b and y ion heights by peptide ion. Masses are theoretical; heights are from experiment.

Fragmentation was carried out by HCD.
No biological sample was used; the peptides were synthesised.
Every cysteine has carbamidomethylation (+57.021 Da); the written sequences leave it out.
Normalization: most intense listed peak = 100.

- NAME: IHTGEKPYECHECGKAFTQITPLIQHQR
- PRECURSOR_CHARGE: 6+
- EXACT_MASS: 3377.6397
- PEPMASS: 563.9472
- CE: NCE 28
mz	RA	Annotation
175.12	11.95	y1
220.62	7.02	y3++
251.15	49.80	b2
284.65	3.12	y4++
297.84	4.34	y7+++
303.18	17.79	y2
341.19	10.27	y5++
352.20	5.79	b3
382.21	3.11	b7++
397.74	8.12	y6++
409.22	3.77	b4
440.24	47.36	y3
446.26	100.00	y7++
496.79	46.34	y8++
538.26	11.60	b5
568.30	61.52	y4
666.36	7.35	b6
681.38	38.45	y5
715.99	6.81	b18+++
741.33	10.03	b12++
758.67	6.22	b19+++
794.46	10.25	y6
796.37	3.58	b20+++
818.40	4.69	y20+++
862.40	3.39	b22+++
891.52	48.44	y7
992.56	7.40	y8

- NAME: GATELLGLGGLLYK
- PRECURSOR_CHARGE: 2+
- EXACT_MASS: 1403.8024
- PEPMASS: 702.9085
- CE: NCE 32
mz	RA	Annotation
129.07	4.07	b2
147.11	12.54	y1
230.11	12.77	b3
310.18	23.40	y2
359.16	12.25	b4
423.26	14.39	y3
472.24	18.79	b5
536.34	4.51	y4
585.32	6.05	b6
593.37	10.31	y5
642.35	3.73	b7
650.39	42.97	y6
763.47	13.55	y7
820.49	100.00	y8
933.58	54.64	y9
1046.66	24.62	y10
1175.70	7.35	y11

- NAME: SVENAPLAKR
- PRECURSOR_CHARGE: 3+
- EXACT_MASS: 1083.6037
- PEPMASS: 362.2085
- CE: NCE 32
mz	RA	Annotation
175.12	32.84	y1
187.11	15.48	b2
292.70	45.48	y5++
303.21	7.25	y2
328.22	8.76	y6++
374.25	33.03	y3
385.24	4.16	y7++
449.76	3.85	y8++
487.34	28.74	y4
584.39	100.00	y5
655.42	25.10	y6
769.47	8.51	y7

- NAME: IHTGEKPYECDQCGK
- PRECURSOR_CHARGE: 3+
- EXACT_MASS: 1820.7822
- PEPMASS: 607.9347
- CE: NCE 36
mz	RA	Annotation
147.11	13.89	y1
204.13	29.25	y2
251.15	100.00	b2
352.20	11.10	b3
364.16	22.22	y3
492.22	21.09	y4
607.25	13.59	y5
735.80	11.63	y12++
767.28	35.77	y6
786.33	36.67	y13++
896.32	32.91	y7
1059.39	23.51	y8
1156.44	72.61	y9

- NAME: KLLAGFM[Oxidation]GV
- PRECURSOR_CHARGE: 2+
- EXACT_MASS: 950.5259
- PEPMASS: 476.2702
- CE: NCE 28
mz	RA	Annotation
118.09	25.24	y1
175.11	90.82	y2
242.19	8.71	b2
315.70	3.65	b6++
322.14	39.36	y3
355.27	28.03	b3
389.22	27.69	b7++
417.73	6.44	b8++
426.31	29.20	b4
469.21	6.82	y4
483.33	19.89	b5
526.23	8.33	y5
597.27	16.36	y6
630.40	100.00	b6
710.35	6.80	y7
777.43	53.32	b7
823.44	0.73	y8
834.45	31.35	b8

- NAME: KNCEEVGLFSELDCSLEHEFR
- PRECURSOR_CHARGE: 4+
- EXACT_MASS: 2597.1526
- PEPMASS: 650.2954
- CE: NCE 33
mz	RA	Annotation
175.12	37.70	y1
226.12	3.92	y3++
266.61	1.36	b4++
294.65	3.12	y4++
322.19	45.00	y2
331.13	6.34	b5++
380.67	5.24	b6++
403.18	3.52	b3
409.18	11.91	b7++
415.71	1.91	y6++
435.87	1.40	y10+++
451.23	24.17	y3
459.23	9.05	y7++
465.72	4.18	b8++
532.22	12.93	b4
539.24	39.75	y8++
556.92	4.27	y13+++
588.29	44.48	y4
596.76	50.73	y9++
653.30	66.41	y10++
661.26	44.46	b5
717.33	30.93	y5
717.82	34.57	y11++
760.33	14.59	b6
761.34	100.00	y12++
761.35	100.00	b13++
817.35	74.85	b7
830.42	15.84	y6
834.87	43.07	y13++
917.45	21.56	y7
919.92	7.07	y15++
930.43	48.63	b8
1077.48	20.91	y8
1077.50	20.91	b9
1192.51	16.76	y9
1305.59	4.86	y10

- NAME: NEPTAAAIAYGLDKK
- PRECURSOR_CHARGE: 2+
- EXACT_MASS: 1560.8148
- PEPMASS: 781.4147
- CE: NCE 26
mz	RA	Annotation
147.11	2.44	y1
244.09	12.15	b2
275.21	5.00	y2
341.15	1.57	b3
390.23	1.32	y3
442.19	1.05	b4
503.32	0.50	y4
513.23	2.08	b5
525.30	2.24	y10++
560.34	3.27	y5
560.82	1.20	y11++
584.27	2.86	b6
611.35	1.01	y12++
655.30	2.76	b7
659.87	100.00	y13++
723.40	4.60	y6
724.39	3.03	y14++
768.39	2.17	b8
794.44	9.17	y7
839.43	1.14	b9
907.52	6.74	y8
978.56	8.67	y9
1002.49	0.72	b10
1049.60	8.61	y10
1120.64	4.91	y11
1221.68	3.20	y12
1287.62	0.65	b13
1318.74	16.81	y13

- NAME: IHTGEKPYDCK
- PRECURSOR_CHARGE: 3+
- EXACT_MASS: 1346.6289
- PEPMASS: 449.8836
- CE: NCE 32
mz	RA	Annotation
147.11	22.30	y1
251.15	78.52	b2
307.14	100.00	y2
341.65	57.57	y5++
352.20	9.85	b3
405.69	7.78	y6++
409.22	3.05	b4
422.17	21.31	y3
498.73	13.04	y8++
521.25	7.65	b9++
538.26	10.06	b5
549.25	40.50	y9++
585.23	27.71	y4
617.78	12.60	y10++
666.36	3.55	b6
682.29	86.43	y5
810.38	8.89	y6

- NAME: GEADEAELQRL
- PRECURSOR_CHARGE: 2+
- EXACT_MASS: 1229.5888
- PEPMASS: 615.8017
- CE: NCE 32
mz	RA	Annotation
132.10	50.68	y1
187.07	100.00	b2
288.20	29.71	y2
416.26	30.42	y3
529.35	57.32	y4
658.39	59.03	y5
729.43	95.65	y6
858.47	58.06	y7
973.49	81.05	y8
1044.53	57.42	y9

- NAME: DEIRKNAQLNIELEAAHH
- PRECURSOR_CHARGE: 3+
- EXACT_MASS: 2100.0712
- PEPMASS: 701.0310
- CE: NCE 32
mz	RA	Annotation
156.08	100.00	y1
245.08	12.29	b2
293.14	14.05	y2
364.17	4.53	y3
435.21	9.90	y4
478.25	6.42	b8++
514.26	4.96	b4
517.26	3.94	y9++
534.79	19.06	b9++
564.25	17.65	y5
591.81	18.40	b10++
648.36	6.93	b11++
673.35	9.42	y12++
677.34	22.07	y6
712.88	12.74	b12++
756.40	5.02	b6
769.42	4.19	b13++
806.38	26.42	y7
827.44	5.67	b7
833.94	5.20	b14++
904.98	3.75	b16++
919.46	11.98	y8
955.50	9.26	b8
973.51	8.33	b17++
1033.51	12.96	y9
1068.58	5.44	b9

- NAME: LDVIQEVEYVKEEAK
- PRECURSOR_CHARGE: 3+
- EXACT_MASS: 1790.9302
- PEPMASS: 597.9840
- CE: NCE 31
mz	RA	Annotation
147.11	18.41	y1
218.15	22.34	y2
229.12	81.88	b2
328.19	55.86	b3
347.19	5.32	y3
433.73	3.12	y7++
441.27	4.29	b4
476.24	9.79	y4
498.26	13.02	y8++
547.79	9.58	y9++
569.33	6.45	b5
604.33	18.82	y5
612.31	29.91	y10++
676.34	100.00	y11++
698.37	6.22	b6
703.40	13.87	y6
732.88	92.24	y12++
782.42	78.42	y13++
839.93	59.52	y14++
866.46	22.74	y7
995.50	26.32	y8
1094.57	22.46	y9
1223.62	26.86	y10
1351.67	8.98	y11